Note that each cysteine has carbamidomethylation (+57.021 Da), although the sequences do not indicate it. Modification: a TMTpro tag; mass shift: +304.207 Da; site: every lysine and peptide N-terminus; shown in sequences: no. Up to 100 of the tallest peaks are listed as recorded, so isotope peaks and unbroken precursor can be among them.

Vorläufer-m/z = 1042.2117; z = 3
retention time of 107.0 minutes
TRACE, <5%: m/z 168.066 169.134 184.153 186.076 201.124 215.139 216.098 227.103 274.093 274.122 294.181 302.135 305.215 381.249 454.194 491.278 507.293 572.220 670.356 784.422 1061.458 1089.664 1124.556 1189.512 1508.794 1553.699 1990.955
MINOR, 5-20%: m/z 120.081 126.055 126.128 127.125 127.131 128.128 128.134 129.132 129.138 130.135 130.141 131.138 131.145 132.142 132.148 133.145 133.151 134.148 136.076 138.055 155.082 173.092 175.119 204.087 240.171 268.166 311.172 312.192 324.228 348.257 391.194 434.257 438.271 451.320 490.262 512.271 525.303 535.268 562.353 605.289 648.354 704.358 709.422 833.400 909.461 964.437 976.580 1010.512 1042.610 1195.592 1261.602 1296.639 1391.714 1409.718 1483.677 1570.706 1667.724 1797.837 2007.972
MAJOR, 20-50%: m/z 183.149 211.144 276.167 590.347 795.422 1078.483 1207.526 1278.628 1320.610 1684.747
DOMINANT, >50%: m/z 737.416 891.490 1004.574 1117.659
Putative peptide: EGVFPGLIPILNSYLENMEVDVDTR (almost certain)
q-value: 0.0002; Protein: Glutamate--cysteine ligase catalytic subunit (Gclc, P19468); Protein's organism: Rattus norvegicus; Order not fixed by the main ion series: P5-G6, P9-I10
Ions assigned: b4 = 737.416, b8 = 1117.659, b7 = 1004.574, b6 = 891.490, y2 = 276.167, b3 = 590.347, internal-IP-CO = 183.149, y11 = 1320.610, y10 = 1207.526, internal-IP = 211.144, y9 = 1078.483, y14 = 1684.747, y17 = 2007.972, immonium F = 120.081, a7 = 976.580, y12 = 1483.677, y5 = 605.289, y13 = 1570.706, y7 = 833.400, reporter ion = 132.148, reporter ion = 128.134, y4 = 490.262, internal-PGL = 268.166, reporter ion = 129.138, reporter ion = 128.128, reporter ion = 131.145, reporter ion = 134.148, reporter ion = 127.125, y8 = 964.437, internal-PG = 155.082, internal-LIP = 324.228, reporter ion = 133.145, reporter ion = 131.138, reporter ion = 130.141, reporter ion = 132.142, reporter ion = 129.132, internal-PILN = 438.271, y15 = 1797.837, reporter ion = 126.128, reporter ion = 133.151, y1 = 175.119, reporter ion = 127.131, y3 = 391.194, a4 = 709.422, reporter ion = 130.135, b1 = 434.257, y6 = 704.358, y14-NH3 = 1667.724, immonium Y = 136.076, a3 = 562.353, internal-PILNS = 525.303, y10-H2O = 1189.512, y9-NH3 = 1061.458, a8 = 1089.664, y17-NH3 = 1990.955, b2 = 491.278, internal-IP-CO iso1 = 184.153, intact tag = 305.215, internal-PGLI = 381.249

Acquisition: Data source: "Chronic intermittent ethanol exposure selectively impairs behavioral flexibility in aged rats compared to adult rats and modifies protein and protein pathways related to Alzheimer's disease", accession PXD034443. Sample species: Rattus norvegicus. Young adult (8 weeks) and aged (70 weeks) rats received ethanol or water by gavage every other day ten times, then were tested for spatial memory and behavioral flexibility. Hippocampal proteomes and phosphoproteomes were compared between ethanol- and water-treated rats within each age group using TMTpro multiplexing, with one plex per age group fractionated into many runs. Cleavage enzyme: trypsin. Data were collected on Q Exactive HF.